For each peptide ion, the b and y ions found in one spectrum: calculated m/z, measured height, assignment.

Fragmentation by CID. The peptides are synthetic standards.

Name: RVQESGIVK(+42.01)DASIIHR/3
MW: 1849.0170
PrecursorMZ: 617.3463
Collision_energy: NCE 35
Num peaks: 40
175.119 3 y1+
256.177 2 b2+
269.677 5 y4++
312.178 21 y2+
313.193 5 y5++
329.169 3 b6++
348.711 9 y6++
384.235 5 b3+
385.711 15 b7++
406.225 5 y7++
425.262 49 y3+
435.246 2 b8++
491.277 28 y8++
513.278 12 b4+
520.298 17 b9++
538.346 24 y4+
540.812 34 y9++
577.812 12 b10++
597.354 5 y10++
600.310 14 b5+
625.378 38 y5+
656.846 6 b12++
657.331 24 b6+
669.380 4 y12++
696.415 37 y6+
713.388 3 b13++
769.930 3 b14++
770.416 79 b7+
811.442 100 y7+
838.460 39 b15++
847.465 5 y15++
869.484 66 b8+
981.548 33 y8+
1039.589 9 b9+
1080.616 8 y9+
1154.616 10 b10+
1225.654 3 b11+
1312.686 2 b12+
1425.770 2 b13+
1538.854 2 b14+

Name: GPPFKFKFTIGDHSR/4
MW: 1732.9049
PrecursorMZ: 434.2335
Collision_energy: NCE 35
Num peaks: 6
155.081 2 b2+
466.733 2 y8++
494.933 4 y12+++
527.298 100 b5+
571.258 2 y5+
668.362 2 y11++

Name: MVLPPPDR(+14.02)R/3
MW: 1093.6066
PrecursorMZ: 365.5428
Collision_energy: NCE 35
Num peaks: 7
231.116 17 b2+
327.688 3 y5++
344.200 9 b3+
345.236 3 y2+
376.214 21 y6++
432.756 100 y7++
482.290 11 y8++

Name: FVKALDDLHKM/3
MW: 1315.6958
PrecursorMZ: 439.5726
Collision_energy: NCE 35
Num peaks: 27
150.058 4 y1+
208.110 2 y3++
247.144 13 b2+
264.652 35 y4++
278.153 10 y2+
280.184 2 b5++
322.165 32 y5++
337.697 5 b6++
375.239 8 b3+
379.679 13 y6++
395.211 10 b7++
415.212 24 y3+
446.276 3 b4+
451.753 2 b8++
471.739 13 y8++
520.282 7 b9++
528.296 10 y4+
535.787 100 y9++
559.360 5 b5+
584.330 16 b10++
585.321 25 y10++
643.323 7 y5+
674.387 15 b6+
758.350 3 y6+
789.414 18 b7+
902.498 1 b8+
942.471 2 y8+

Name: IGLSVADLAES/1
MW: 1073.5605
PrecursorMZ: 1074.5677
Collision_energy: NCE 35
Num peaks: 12
371.229 2 b4+
470.297 5 b5+
541.334 5 b6+
605.278 6 y6+
656.361 30 b7+
704.346 3 y7+
769.445 39 b8+
791.378 6 y8+
840.483 57 b9+
904.462 4 y9+
961.484 7 y10+
969.525 100 b10+

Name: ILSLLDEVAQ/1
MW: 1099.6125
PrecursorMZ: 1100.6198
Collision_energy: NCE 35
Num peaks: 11
427.292 4 b4+
540.376 15 b5+
561.251 4 y5+
655.403 11 b6+
674.336 4 y6+
784.445 25 b7+
787.420 6 y7+
874.452 12 y8+
883.513 100 b8+
954.551 86 b9+
987.536 3 y9+

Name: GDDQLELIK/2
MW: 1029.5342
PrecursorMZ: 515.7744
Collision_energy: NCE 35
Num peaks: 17
147.113 7 y1+
173.056 7 b2+
260.197 20 y2+
288.083 11 b3+
372.237 2 y6++
373.281 35 y3+
416.141 12 b4+
429.750 32 y7++
487.264 4 y8++
502.324 63 y4+
529.225 17 b5+
615.408 57 y5+
658.268 19 b6+
743.466 17 y6+
771.352 20 b7+
858.493 30 y7+
884.436 100 b8+

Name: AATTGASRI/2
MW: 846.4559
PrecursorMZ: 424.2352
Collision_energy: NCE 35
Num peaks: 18
132.102 7 y1+
143.081 5 b2+
244.129 21 b3+
288.203 10 y2+
302.674 1 y6++
345.177 20 b4+
353.198 100 y7++
358.688 48 b8++
375.235 32 y3+
388.717 4 y8++
402.198 22 b5+
446.272 33 y4+
473.235 10 b6+
503.294 93 y5+
560.267 6 b7+
604.341 43 y6+
705.389 31 y7+
716.369 45 b8+

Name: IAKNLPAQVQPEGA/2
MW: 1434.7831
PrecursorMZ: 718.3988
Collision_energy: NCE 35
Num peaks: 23
276.119 2 y3+
354.724 4 b7++
373.172 59 y4+
427.266 4 b4+
468.287 1 b9++
501.230 23 y5+
532.317 2 b10++
540.350 59 b5+
600.299 10 y6+
626.338 5 y12++
637.403 9 b6+
645.364 14 b12++
661.857 6 y13++
673.875 11 b13++
708.440 8 b7+
728.357 3 y7+
799.394 6 y8+
836.499 14 b8+
896.447 100 y9+
935.567 46 b9+
1009.531 4 y10+
1063.626 96 b10+
1123.574 7 y11+

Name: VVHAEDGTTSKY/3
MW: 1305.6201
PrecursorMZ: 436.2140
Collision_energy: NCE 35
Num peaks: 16
182.081 11 y1+
199.144 22 b2+
249.632 33 y4++
300.155 11 y5++
326.158 11 b6++
336.203 11 b3+
397.208 67 y3+
405.193 56 b8++
498.256 100 y4+
499.233 33 b10++
536.283 33 b5+
554.749 22 y10++
563.280 44 b11++
651.310 11 b6+
708.331 11 b7+
809.379 11 b8+

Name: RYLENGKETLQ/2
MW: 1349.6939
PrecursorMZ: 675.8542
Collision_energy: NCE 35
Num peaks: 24
260.160 12 y2+
309.676 6 y5++
320.172 16 b2+
367.185 3 b6++
395.209 6 y7++
431.233 34 b7++
433.256 16 b3+
459.730 6 y8++
490.251 22 y4+
495.754 19 b8++
516.272 3 y9++
546.278 25 b9++
562.298 62 b4+
597.804 9 y10++
602.820 100 b10++
618.346 19 y5+
733.363 6 b6+
789.410 31 y7+
861.458 50 b7+
918.453 9 y8+
990.500 31 b8+
1031.537 22 y9+
1091.548 16 b9+
1204.632 100 b10+

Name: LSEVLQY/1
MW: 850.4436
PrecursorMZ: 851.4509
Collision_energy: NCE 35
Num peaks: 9
310.140 6 y2+
330.166 4 b3+
423.224 18 y3+
429.234 26 b4+
522.292 9 y4+
542.318 48 b5+
651.335 7 y5+
670.377 100 b6+
738.367 1 y6+

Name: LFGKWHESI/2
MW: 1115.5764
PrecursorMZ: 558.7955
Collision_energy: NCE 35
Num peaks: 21
219.134 9 y2+
261.160 23 b2+
318.181 4 b3+
336.161 1 y5++
348.177 4 y3+
385.211 4 b6++
400.208 2 y6++
428.719 35 y7++
446.276 8 b4+
449.732 48 b7++
485.235 13 y4+
493.248 66 b8++
502.253 83 y8++
632.355 7 b5+
671.315 22 y5+
769.414 28 b6+
799.410 5 y6+
856.431 100 y7+
898.457 18 b7+
985.489 2 b8+
1003.500 9 y8+